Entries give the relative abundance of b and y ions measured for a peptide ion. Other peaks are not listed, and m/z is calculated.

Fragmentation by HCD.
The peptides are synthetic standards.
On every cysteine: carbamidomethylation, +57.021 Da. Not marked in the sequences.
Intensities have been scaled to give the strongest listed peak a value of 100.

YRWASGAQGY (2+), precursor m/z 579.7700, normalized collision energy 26
182.081 47 y1
239.103 71 y2
320.172 10 b2
361.174 2 b6 2+
367.161 13 y3
396.693 15 b7 2+
438.198 2 y4
460.722 10 b8 2+
489.233 21 b9 2+
495.220 2 y5
506.251 3 b3
577.288 21 b4
582.252 5 y6
664.320 17 b5
721.342 20 b6
792.379 76 b7
839.368 4 y8
920.437 100 b8
977.459 36 b9
995.469 3 y9

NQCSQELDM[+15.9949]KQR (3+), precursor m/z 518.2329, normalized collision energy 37
175.119 64 y1
216.140 7 y3 2+
243.109 56 b2
289.658 86 y4 2+
303.178 85 y2
347.171 33 y5 2+
403.139 19 b3
403.713 43 y6 2+
431.272 60 y3
468.234 28 y7 2+
490.171 3 b4
532.264 19 y8 2+
575.780 75 y9 2+
578.308 57 y4
618.230 3 b5
655.795 28 y10 2+
693.335 100 y5
806.419 61 y6
935.461 60 y7
1063.520 17 y8
1150.552 7 y9

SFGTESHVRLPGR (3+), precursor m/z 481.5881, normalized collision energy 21
235.108 12 b2
292.129 1 b3
461.272 3 y8 2+
525.794 5 y9 2+
576.318 7 y10 2+
604.828 100 y11 2+
678.363 2 y12 2+

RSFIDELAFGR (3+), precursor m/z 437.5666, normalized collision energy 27
175.119 6 y1
190.108 1 y3 2+
225.627 3 y4 2+
232.140 14 y2
244.140 1 b2
282.169 2 y5 2+
310.164 2 b5 2+
374.685 2 b6 2+
379.209 54 y3
391.209 22 b3
450.246 100 y4
504.293 20 b4
563.330 22 y5
619.320 42 b5
692.373 6 y6
748.362 90 b6
807.400 6 y7
861.446 14 b7
932.484 4 b8

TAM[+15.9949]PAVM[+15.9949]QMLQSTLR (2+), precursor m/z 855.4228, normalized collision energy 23
173.092 3 b2
175.119 8 y1
320.127 19 b3
389.251 4 y3
476.283 10 y4
488.217 12 b5
587.286 24 b6
604.341 7 y5
695.863 100 y12 2+
717.425 5 y6
769.380 63 y13 2+
1106.504 4 b10
1123.560 37 y9
1222.628 16 y10
1234.563 3 b11
1390.718 50 y12

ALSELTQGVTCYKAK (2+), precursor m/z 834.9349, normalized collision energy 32
147.113 12 y1
185.128 31 b2
218.150 21 y2
272.160 18 b3
346.245 13 y3
401.203 31 b4
509.308 13 y4
514.287 9 b5
578.295 10 y10 2+
615.335 4 b6
634.837 12 y11 2+
669.339 19 y5
742.874 25 y13 2+
743.393 11 b7
770.387 53 y6
799.416 3 y14 2+
869.455 12 y7
926.476 87 y8
1054.535 28 y9
1155.583 100 y10
1268.667 29 y11
1397.709 5 y12
1484.741 21 y13

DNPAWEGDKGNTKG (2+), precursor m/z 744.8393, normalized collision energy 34
204.134 17 y2
230.077 68 b2
305.182 7 y3
327.130 41 b3
398.167 39 b4
419.225 3 y4
476.246 14 y5
546.259 17 y10 2+
581.778 10 y11 2+
584.246 8 b5
604.341 28 y6
630.304 100 y12 2+
687.326 6 y13 2+
713.289 3 b6
719.368 6 y7
776.390 45 y8
905.432 42 y9
1070.454 2 b10
1091.512 52 y10
1162.549 17 y11
1259.601 13 y12

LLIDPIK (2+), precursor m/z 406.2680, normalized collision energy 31
147.113 14 y1
227.175 21 b2
260.197 5 y2
349.726 1 y6 2+
357.250 100 y3
472.277 19 y4
552.339 2 b5
585.361 71 y5
698.445 39 y6